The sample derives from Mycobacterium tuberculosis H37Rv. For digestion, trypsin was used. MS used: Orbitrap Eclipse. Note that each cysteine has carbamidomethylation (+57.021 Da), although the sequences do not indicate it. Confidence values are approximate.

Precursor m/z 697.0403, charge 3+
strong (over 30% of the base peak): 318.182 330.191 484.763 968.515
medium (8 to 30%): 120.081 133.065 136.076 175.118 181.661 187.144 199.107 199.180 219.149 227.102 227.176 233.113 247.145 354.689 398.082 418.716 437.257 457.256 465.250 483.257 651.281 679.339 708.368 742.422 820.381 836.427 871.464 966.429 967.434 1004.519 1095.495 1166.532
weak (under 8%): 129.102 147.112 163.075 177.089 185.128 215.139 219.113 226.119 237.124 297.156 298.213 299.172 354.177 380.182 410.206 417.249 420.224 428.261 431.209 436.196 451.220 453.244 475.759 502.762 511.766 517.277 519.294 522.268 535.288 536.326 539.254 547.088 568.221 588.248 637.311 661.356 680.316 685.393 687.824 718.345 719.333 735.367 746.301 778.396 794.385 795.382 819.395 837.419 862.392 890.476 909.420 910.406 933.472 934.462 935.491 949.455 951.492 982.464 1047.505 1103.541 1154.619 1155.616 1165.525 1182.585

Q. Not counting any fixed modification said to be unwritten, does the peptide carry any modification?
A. No, none.

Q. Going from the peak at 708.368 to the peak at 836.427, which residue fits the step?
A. The residue matching the gap of 128.059 is glutamine (Q), residue mass 128.059.

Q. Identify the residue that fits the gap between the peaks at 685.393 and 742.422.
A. Spacing 57.029 -> glycine (G), residue mass 57.021.

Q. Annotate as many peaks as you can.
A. 175.12 (y1) | 428.26 (y4) | 685.39 (y7) | 742.42 (y8) | 871.46 (y9) | 968.52 (y10) | 484.76 (y10++) | 1154.62 (y12) | 199.11 (b2) | 483.26 (b5) | 708.37 (b7) | 836.43 (b8) | 935.49 (b9) | 951.49 (y10-NH3) | 475.76 (y10-H2O++) | 465.25 (b5-H2O) | 819.40 (b8-NH3) | 1004.52 (b10-H2O) | 354.18 (internal-PQQ) | 453.24 (internal-PQQV) | 1155.62 (y12 13C)

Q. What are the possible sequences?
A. TPVANPQQVSVPEGGTVGPVR
Match probability: 0.99
Other candidates: nothing close

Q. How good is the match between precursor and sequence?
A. Computed m/z 697.0394, giving +1.3 ppm error.

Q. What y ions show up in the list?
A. y1, y4, y7, y8, y9, y10 and y12.

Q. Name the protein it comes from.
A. Sphingomyelinase (spmT, P9WKQ1), residues 106 to 126.